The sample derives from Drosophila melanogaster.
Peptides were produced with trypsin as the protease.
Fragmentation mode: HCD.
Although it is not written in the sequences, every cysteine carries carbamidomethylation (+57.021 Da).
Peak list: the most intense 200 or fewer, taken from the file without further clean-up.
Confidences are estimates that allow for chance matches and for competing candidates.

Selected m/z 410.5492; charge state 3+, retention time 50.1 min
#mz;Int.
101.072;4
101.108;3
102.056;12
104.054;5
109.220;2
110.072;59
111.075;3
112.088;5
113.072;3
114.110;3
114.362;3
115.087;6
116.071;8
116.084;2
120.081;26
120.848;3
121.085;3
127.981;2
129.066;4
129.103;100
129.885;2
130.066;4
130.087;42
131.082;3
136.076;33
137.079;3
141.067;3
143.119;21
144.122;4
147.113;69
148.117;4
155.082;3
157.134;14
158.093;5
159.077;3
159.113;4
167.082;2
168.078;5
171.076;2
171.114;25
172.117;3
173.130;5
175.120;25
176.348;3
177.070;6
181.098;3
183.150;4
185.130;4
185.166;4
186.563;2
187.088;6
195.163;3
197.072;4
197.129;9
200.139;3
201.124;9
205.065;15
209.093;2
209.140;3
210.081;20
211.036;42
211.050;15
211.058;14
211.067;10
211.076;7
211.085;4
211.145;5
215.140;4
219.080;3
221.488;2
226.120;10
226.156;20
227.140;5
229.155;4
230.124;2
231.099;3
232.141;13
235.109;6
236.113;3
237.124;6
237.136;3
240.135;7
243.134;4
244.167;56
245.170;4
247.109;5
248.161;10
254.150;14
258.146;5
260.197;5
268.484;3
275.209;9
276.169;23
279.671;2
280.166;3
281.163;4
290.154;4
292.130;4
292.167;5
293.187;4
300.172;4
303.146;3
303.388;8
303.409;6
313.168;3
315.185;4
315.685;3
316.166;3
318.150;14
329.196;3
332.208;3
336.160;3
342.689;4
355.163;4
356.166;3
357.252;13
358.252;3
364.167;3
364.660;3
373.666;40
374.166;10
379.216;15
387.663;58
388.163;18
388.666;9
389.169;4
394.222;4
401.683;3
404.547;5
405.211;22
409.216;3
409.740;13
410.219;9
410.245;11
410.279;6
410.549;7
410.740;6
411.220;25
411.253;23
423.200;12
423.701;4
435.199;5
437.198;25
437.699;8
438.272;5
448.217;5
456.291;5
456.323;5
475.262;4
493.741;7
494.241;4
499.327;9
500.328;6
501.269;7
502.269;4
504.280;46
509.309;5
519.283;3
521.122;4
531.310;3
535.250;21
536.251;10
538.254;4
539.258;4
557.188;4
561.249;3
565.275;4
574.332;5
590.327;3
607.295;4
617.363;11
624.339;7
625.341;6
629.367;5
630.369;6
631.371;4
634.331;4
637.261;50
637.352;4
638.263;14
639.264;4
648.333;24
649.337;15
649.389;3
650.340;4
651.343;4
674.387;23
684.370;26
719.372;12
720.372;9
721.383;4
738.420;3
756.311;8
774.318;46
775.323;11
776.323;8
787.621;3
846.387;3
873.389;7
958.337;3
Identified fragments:
* 101.108 = imm. K
* 110.072 = imm. H
* 111.075 = imm. H iso1
* 112.088 = imm. R-17
* 129.103 = y(1)-18
* 130.087 = y(1)-17
* 136.076 = imm. Y
* 137.079 = imm. Y iso1
* 147.113 = y(1)
* 148.117 = y(1) iso1
* 226.156 = y(2)-18
* 227.140 = y(2)-17
* 244.167 = y(2)
* 245.170 = y(2) iso1
* 303.146 = b(2)-17
* 357.252 = y(3)
* 358.252 = y(3) iso1
* 387.663 = b(6)^2+
* 388.163 = b(6)^2+ iso1
* 388.666 = b(6)^2+ iso2
* 389.169 = b(6)^2+ iso3
* 404.547 = parent-18^3+
* 410.549 = parent^3+
* 435.199 = b(3)
* 437.198 = b(7)^2+
* 437.699 = b(7)^2+ iso1
* 456.323 = y(4)
* 493.741 = b(8)^2+
* 494.241 = b(8)^2+ iso1
* 637.261 = b(5)
* 638.263 = b(5) iso1
* 639.264 = b(5) iso2
* 756.311 = b(6)-18
* 774.318 = b(6)
* 775.323 = b(6) iso1
* 776.323 = b(6) iso2
* 873.389 = b(7)
First choice: YRDSDHVLPK
ID confidence: 99%
Formula: C54H84N16O17
Precursor mass error: +4.7 ppm
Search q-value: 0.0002
Protein match: LD45607p (CG31879, Q7KTG0)
Position in protein: 52-61
Another precursor seems to contribute: M(ox)GLVETR (2+), giving y(1) 175.120, b(2) 205.065, y(2) 276.169, b(3) 318.150, y(3) 405.211, y(4) 504.280, y(5) 617.363, y(6) 674.387